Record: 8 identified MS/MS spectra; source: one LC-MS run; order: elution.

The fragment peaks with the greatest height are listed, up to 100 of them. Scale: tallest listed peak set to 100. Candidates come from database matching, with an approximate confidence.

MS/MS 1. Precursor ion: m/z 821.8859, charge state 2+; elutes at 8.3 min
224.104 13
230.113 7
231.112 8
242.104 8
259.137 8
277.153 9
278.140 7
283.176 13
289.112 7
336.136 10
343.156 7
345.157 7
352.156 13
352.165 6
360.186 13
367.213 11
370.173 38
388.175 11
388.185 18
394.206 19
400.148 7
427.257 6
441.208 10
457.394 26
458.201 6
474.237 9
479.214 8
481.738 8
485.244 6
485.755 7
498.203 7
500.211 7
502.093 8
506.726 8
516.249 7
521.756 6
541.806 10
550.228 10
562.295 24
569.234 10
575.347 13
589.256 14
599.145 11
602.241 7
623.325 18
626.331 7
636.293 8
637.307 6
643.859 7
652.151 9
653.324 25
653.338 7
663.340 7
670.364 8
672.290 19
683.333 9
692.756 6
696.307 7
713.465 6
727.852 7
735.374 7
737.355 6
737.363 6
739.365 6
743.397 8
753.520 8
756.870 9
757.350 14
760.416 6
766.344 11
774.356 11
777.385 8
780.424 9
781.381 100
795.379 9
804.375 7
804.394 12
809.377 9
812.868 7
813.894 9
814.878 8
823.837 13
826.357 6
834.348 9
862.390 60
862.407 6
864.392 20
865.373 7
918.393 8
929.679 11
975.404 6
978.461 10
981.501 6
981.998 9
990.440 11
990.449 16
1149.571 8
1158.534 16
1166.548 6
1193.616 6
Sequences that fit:
  GTTQPPAQPASQGSGSTA, 90%
Peaks accounted for:
* 278.140 = y3
* 289.112 = int. GSGS
* 360.186 = a4
* 370.173 = b4-H2O
* 388.185 = b4
* 394.206 = int. QPPA
* 441.208 = int. PASQG
* 479.214 = y6
* 485.244 = b5
* 562.295 = int. PPAQPA
* 589.256 = y7-H2O
* 636.293 = b7-NH3
* 653.324 = b7
* 781.381 = b8
* 812.868 = precursor-H2O 2+
* 862.390 = y10
* 990.449 = y11
* 1158.534 = y13

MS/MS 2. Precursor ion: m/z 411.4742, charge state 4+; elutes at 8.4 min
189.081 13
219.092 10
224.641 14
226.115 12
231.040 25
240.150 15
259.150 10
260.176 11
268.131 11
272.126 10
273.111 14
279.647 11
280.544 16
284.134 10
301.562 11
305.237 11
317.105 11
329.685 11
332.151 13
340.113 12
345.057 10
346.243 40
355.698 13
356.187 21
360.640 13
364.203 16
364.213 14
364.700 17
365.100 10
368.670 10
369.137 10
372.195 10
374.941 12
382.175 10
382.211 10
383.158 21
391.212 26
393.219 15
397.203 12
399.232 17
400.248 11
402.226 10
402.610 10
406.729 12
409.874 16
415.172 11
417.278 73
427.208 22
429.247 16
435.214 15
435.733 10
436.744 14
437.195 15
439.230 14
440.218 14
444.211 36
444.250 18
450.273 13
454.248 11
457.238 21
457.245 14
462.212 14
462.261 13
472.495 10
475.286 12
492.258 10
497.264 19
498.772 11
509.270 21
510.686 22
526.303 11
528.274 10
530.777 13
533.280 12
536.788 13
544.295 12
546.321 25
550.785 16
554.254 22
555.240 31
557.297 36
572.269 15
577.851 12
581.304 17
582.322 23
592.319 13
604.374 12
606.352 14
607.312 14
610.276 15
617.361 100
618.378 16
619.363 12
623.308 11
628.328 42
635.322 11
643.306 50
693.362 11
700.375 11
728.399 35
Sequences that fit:
  AQKEADLAAQAEAAKK, 99%
Peaks accounted for:
* 346.243 = y3
* 364.213 = y7-H2O 2+
* 364.700 = y7-NH3 2+
* 400.248 = y4-NH3
* 417.278 = y4
* 435.733 = y9-NH3 2+
* 439.230 = y13 3+
* 440.218 = b4-NH3
* 444.250 = y9 2+
* 457.238 = b4
* 528.274 = b5
* 546.321 = y5
* 617.361 = y6
* 643.306 = b6
* 728.399 = y7-NH3

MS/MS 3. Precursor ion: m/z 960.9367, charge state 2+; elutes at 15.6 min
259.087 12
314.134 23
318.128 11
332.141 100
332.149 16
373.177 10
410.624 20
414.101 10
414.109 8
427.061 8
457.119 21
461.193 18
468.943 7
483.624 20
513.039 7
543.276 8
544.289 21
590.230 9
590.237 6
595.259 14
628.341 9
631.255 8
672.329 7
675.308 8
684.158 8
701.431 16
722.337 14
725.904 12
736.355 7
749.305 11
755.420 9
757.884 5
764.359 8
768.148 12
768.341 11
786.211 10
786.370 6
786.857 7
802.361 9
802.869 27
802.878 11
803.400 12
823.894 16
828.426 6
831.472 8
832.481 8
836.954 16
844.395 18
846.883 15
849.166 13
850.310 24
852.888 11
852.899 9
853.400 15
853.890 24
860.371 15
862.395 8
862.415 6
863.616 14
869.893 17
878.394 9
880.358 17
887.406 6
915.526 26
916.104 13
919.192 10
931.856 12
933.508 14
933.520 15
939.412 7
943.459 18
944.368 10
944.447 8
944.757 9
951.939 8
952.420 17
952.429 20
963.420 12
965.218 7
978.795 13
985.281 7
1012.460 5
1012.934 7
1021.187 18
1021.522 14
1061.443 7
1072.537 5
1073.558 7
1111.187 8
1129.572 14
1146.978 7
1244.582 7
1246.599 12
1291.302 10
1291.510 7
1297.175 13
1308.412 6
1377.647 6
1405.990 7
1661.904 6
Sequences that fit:
  SETPKESTVLGDSEEPSE, 99%
Peaks accounted for:
* 314.134 = y3-H2O
* 318.128 = b3
* 332.149 = y3
* 461.193 = y4
* 543.276 = b5
* 590.230 = y5
* 672.329 = b6
* 722.337 = b14-NH3 2+
* 786.370 = b15-H2O 2+
* 786.857 = b15-NH3 2+
* 802.361 = y15 2+
* 844.395 = y16-NH3 2+
* 852.899 = y16 2+
* 853.400 = y16 2+ isotope
* 878.394 = b17-H2O 2+
* 887.406 = b17 2+
* 944.368 = y9-H2O
* 951.939 = precursor-H2O 2+
* 952.420 = precursor-NH3 2+
* 1061.443 = y10
* 1072.537 = b10
* 1129.572 = b11
* 1244.582 = b12

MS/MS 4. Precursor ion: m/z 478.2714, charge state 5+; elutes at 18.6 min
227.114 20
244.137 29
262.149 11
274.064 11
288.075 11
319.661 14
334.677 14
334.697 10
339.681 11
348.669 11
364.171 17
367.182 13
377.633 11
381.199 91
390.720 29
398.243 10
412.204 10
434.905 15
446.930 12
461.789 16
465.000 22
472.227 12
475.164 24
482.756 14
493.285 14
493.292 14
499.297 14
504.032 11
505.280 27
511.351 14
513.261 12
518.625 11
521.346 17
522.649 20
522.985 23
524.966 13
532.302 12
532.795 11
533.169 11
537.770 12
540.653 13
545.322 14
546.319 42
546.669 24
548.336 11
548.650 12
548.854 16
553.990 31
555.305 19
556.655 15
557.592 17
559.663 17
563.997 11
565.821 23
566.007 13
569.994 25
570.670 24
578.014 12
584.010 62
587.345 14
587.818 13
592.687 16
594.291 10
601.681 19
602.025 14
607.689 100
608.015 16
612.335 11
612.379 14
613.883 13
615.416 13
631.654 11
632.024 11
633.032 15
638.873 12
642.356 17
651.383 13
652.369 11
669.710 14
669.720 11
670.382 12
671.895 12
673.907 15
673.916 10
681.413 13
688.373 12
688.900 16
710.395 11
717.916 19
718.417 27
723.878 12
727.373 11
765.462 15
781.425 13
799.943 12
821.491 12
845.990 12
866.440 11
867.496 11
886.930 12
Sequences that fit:
  SRHWAGQGQRQGPGLRTRLLI, 90%
Peaks accounted for:
* 227.114 = b2-NH3
* 244.137 = b2
* 319.661 = b5 2+
* 364.171 = b3-NH3
* 381.199 = b3
* 412.204 = b7 2+
* 584.010 = y16 3+
* 607.689 = y17 3+
* 612.379 = y11 2+
* 615.416 = y5
* 669.720 = y18 3+
* 681.413 = int. PGLRTR

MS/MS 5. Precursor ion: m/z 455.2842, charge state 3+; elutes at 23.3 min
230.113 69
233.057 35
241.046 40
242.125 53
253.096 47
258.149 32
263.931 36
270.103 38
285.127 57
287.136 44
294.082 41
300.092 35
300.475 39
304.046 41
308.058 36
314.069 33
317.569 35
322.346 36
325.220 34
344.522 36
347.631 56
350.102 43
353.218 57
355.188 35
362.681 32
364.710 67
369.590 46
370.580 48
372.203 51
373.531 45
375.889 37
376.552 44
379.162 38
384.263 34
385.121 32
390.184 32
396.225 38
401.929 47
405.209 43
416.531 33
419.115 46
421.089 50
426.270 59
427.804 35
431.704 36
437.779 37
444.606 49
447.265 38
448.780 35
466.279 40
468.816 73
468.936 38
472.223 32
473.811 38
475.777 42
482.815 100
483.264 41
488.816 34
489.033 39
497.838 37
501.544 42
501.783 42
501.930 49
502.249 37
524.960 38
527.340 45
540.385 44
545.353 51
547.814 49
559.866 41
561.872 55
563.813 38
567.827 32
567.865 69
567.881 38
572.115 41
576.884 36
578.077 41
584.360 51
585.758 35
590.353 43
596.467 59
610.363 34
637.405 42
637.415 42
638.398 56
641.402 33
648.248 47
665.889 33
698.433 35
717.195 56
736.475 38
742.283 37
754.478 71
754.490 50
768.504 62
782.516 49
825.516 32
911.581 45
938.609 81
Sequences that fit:
  PVGVEKKLLLGPN, 90%
Peaks accounted for:
* 230.113 = y2
* 287.136 = y3
* 353.218 = b4
* 426.270 = b8 2+
* 473.811 = b9-H2O 2+
* 482.815 = b9 2+
* 567.865 = b11 2+
* 584.360 = y11 2+
* 610.363 = b6
* 754.478 = y7

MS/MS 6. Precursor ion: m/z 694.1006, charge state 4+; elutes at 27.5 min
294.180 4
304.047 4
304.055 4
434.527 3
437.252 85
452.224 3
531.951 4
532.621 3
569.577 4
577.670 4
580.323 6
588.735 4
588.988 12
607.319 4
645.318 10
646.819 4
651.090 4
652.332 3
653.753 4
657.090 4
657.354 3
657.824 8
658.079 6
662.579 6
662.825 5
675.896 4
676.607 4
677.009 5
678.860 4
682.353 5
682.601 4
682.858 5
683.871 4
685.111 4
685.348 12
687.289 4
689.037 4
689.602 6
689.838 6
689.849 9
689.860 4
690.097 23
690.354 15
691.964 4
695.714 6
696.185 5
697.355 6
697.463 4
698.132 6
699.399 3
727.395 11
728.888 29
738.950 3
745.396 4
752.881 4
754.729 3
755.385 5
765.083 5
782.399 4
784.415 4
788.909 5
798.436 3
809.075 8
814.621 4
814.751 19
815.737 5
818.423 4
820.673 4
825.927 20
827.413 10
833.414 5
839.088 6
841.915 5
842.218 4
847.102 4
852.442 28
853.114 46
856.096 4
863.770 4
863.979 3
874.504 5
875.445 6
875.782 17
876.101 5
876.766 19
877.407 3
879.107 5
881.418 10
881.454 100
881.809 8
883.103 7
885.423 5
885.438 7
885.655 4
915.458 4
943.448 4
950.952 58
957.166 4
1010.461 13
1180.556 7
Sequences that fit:
  MSLYRTEELGHPRSQDYRLFFK, 90%
Peaks accounted for:
* 294.180 = y2
* 437.252 = y6 2+
* 531.951 = y12 3+
* 580.323 = int. YRLF
* 689.602 = precursor-H2O 4+
* 689.849 = precursor-NH3 4+
* 690.097 = precursor-NH3 4+ isotope
* 690.354 = precursor-NH3 4+ 2nd isotope
* 728.888 = y11 2+
* 788.909 = y12-NH3 2+
* 814.751 = y19 3+
* 825.927 = y13 2+
* 827.413 = b20 3+
* 852.442 = y20 3+
* 881.418 = b7
* 881.454 = y21 3+
* 950.952 = b16 2+
* 1010.461 = b8
* 1180.556 = b10

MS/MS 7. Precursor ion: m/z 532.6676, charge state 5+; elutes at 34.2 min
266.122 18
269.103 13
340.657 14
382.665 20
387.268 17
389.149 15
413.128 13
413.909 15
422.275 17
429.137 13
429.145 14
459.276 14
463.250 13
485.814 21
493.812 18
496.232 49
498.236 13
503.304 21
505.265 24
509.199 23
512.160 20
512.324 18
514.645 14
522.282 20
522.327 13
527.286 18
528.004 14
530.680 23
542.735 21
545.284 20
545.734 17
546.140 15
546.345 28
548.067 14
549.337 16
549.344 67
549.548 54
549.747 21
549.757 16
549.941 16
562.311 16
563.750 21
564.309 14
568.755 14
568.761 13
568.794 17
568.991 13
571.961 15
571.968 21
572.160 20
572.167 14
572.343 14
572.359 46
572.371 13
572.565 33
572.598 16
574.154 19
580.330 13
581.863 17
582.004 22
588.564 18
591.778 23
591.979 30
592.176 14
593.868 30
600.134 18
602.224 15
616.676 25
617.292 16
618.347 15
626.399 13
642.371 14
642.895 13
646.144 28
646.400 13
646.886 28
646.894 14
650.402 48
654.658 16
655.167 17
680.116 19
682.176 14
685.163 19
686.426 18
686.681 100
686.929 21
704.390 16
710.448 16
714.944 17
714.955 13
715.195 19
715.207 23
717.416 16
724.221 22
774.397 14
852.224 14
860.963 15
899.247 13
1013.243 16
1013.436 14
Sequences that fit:
  AGHMVPSDQGEMALKMMKLVTKQE, 90%
Peaks accounted for:
* 266.122 = b3
* 340.657 = b7 2+
* 496.232 = b5
* 505.265 = y4
* 545.284 = y9-H2O 2+
* 618.347 = y10 2+
* 717.416 = y6

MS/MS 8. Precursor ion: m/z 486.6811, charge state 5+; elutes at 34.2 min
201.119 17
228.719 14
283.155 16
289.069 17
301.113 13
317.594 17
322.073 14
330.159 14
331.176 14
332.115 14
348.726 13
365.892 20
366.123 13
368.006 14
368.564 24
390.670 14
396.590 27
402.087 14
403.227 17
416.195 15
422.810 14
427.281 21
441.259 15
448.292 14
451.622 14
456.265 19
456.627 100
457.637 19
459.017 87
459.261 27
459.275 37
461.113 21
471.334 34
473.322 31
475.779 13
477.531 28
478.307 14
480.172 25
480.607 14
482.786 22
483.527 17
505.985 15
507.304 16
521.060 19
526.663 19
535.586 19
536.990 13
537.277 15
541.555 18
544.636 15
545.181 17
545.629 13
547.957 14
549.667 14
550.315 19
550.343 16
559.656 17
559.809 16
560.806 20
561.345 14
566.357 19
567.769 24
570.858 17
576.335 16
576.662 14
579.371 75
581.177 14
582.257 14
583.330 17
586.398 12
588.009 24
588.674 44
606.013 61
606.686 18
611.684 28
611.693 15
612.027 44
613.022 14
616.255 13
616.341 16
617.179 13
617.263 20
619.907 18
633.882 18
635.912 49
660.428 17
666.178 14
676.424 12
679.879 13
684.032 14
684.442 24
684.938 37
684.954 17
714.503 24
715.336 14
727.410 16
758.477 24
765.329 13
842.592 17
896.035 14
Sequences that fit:
  VTVQDGDLSFPLESVKKLKGLR, 90%
Peaks accounted for:
* 456.627 = y12 3+
* 471.334 = y8 2+
* 473.322 = y4
* 570.858 = y10-NH3 2+
* 579.371 = y10 2+
* 586.398 = y5
* 635.912 = y11 2+
* 684.442 = y12 2+
* 684.938 = y12 2+ isotope
* 714.503 = y6
* 715.336 = b7
* 842.592 = y7

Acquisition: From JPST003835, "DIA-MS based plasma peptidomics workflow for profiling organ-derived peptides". The sample was sourced from Mus musculus. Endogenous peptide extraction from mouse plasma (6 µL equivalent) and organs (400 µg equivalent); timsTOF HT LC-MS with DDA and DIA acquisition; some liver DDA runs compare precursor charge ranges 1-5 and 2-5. The sample: material: kidney; extract: endogenous peptide extract. These peptides were analyzed without prior protease digestion. What were the spectra measured on? timsTOF HT.